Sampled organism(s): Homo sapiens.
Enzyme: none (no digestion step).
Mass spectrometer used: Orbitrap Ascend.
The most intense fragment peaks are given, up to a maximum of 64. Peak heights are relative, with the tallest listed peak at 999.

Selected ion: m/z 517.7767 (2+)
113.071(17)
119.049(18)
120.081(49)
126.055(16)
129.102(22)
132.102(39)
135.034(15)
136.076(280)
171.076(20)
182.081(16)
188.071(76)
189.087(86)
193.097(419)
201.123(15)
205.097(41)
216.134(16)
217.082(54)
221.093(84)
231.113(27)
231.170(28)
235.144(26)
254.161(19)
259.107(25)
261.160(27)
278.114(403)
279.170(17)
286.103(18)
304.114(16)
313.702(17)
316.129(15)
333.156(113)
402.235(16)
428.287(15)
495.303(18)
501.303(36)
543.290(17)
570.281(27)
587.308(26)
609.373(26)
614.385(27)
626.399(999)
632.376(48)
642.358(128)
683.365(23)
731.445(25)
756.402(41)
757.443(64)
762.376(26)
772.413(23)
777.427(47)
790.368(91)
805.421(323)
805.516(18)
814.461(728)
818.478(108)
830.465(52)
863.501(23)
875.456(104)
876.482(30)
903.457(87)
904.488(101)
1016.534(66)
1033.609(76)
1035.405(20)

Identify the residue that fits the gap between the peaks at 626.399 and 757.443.
The step is 131.044; methionine (M) has residue mass 131.040 and matches it.

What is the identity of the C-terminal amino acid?
L/I (leucine or isoleucine).

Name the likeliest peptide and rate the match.
#1 GYGMPRQIL: 99%

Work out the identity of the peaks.
132.10 y1
136.08 Y immonium
193.10 a2
221.09 b2
254.16 internal PR
278.11 b3
313.70 y5²⁺
495.30 internal PRQI
609.37 y5-NH3
626.40 y5
757.44 y6
762.38 a7
790.37 b7
814.46 y7
875.46 a8
903.46 b8

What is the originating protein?
Transgelin-2 (TAGLN2, P37802), residues 191 to 199.

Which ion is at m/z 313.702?
Ion: y5²⁺. m/z: 313.702. Corresponds to the last 5 residues (PRQIL), charge 2+.

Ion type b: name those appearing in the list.
b2, b3, b7 and b8.

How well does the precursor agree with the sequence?
Theoretical m/z 517.7762; mass error +0.9 ppm.